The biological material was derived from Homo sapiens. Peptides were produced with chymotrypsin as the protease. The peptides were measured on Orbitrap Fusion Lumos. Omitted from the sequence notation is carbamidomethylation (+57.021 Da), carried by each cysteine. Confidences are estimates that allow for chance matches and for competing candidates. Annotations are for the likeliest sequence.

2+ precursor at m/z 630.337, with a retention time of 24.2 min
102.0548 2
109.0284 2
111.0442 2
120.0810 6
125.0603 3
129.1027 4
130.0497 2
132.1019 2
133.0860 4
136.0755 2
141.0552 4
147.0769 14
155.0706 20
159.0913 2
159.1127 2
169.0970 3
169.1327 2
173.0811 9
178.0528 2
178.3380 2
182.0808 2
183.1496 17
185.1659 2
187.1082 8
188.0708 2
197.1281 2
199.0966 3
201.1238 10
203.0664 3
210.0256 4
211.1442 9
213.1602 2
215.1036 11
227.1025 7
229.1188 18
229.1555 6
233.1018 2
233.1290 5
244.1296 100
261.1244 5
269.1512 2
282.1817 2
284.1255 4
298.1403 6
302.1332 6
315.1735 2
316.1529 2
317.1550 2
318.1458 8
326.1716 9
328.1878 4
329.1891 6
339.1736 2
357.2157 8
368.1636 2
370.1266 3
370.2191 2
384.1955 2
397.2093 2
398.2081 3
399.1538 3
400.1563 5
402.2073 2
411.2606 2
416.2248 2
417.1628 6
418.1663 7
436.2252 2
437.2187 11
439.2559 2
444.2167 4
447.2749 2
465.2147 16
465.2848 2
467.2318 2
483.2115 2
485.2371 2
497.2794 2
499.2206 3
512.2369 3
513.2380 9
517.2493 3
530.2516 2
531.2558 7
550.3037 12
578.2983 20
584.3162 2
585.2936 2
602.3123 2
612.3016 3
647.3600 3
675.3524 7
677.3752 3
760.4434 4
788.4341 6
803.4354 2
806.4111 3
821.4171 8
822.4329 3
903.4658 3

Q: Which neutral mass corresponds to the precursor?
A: 1258.659 Da, i.e. (m/z − 1.00728) × 2.

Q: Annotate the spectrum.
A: y1 = 147.0769 | y2 = 244.1296 | y3 = 357.2157 | y7 = 821.4171 | b2 = 229.1188 | b3 = 326.1716 | b4 = 439.2559 | b8 = 903.4658 | y1-NH3 = 130.0497 | y2-NH3 = 227.1025 | a2 = 201.1238 | a4 = 411.2606 | int PYG = 318.1458 | int YGF = 368.1636 | int PYGF = 465.2147 | int PYGFL = 578.2983 | int PIPYGF = 675.3524 | immonium E = 102.0548 | immonium F = 120.0810 | immonium Y = 136.0755

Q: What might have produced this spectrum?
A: VEPIPYGFLPQ
Confidence in the match: 0.99